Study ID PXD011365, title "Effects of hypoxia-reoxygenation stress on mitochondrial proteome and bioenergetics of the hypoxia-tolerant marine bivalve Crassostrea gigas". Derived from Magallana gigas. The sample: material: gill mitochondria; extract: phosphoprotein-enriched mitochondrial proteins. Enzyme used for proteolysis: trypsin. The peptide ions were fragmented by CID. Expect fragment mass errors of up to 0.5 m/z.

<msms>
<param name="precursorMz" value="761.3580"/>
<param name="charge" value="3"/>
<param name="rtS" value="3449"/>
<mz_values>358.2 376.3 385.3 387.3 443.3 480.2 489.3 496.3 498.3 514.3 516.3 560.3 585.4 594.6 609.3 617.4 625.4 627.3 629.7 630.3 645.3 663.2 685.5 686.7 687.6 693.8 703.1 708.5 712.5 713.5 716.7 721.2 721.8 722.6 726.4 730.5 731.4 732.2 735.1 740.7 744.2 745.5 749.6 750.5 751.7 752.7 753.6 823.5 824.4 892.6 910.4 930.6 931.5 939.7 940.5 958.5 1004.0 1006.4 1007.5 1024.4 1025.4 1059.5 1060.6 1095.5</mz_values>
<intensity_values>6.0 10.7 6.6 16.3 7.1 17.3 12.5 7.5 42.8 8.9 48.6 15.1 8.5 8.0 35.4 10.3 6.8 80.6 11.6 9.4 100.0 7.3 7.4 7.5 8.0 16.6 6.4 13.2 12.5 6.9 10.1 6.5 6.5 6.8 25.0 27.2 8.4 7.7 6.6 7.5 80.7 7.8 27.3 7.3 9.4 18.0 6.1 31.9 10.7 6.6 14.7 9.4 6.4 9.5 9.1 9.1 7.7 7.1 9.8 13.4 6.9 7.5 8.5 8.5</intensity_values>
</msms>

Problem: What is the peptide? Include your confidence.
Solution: SAVKPSDSWTQANSPTGYEEK
Chance of being right: 99%

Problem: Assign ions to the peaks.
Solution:
625.4: y5+
726.4: y6+
823.5: y7+
910.4: y8+
1024.4: y9+
1095.5: y10+
685.5: b7+
958.5: b9+
1059.5: b10+
594.6: b11++
629.7: b12++
730.5: b14++
939.7: b18++
1006.4: y9-H2O+
1007.5: y9-NH3+
585.4: b11-H2O++
930.6: b18-H2O++ or a9+
824.4: y7+ isotope
1025.4: y9+ isotope